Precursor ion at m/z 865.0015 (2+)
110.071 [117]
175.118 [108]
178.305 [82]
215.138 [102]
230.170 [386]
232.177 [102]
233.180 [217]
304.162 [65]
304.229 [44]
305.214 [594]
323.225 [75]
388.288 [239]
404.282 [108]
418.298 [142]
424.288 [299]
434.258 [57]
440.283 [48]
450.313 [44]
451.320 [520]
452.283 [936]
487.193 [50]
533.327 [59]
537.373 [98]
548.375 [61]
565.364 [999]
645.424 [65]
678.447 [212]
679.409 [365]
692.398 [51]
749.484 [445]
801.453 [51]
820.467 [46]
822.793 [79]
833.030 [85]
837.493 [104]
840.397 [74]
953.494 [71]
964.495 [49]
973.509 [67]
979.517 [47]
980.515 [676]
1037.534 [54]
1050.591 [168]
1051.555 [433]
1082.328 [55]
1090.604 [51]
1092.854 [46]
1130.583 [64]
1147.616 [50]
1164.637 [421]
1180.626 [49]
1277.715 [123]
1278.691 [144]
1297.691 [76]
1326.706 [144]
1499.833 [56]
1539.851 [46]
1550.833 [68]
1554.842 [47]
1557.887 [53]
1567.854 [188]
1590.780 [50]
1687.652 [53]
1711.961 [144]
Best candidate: (tmtpro)-FINWDAINK(tmtpro) (secure)
Chemical formula: C69[13C]14H127N15[15N]4O20
Error: +1.7 ppm
Matched intensity: 60%
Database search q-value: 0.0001
From protein: Dermokine (Dmkn, Q6P253)
Residues: 396-404
Precursor neutral mass: 1727.988 Da
Ion assignments: tag ion at 305.214; a1 at 424.288; y1 at 451.320; b1 at 452.283; NWDA internal at 487.193; a2 at 537.373; b2 at 565.364; y3 at 678.447; b3 at 679.409; y4 at 749.484; b5 at 980.515; y6 at 1050.591; b6 at 1051.555; b7-NH3 at 1147.616; b7 at 1164.637; y8 at 1277.715

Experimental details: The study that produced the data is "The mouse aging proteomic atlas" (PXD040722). The sample material stems from Mus musculus. Conditions of this sample: strain: C57BL/6J; genotype: wild type; mixed in run: ages 6, 15, 24 and 30 months. The digestion used trypsin. Spectrometer: Orbitrap Fusion Lumos.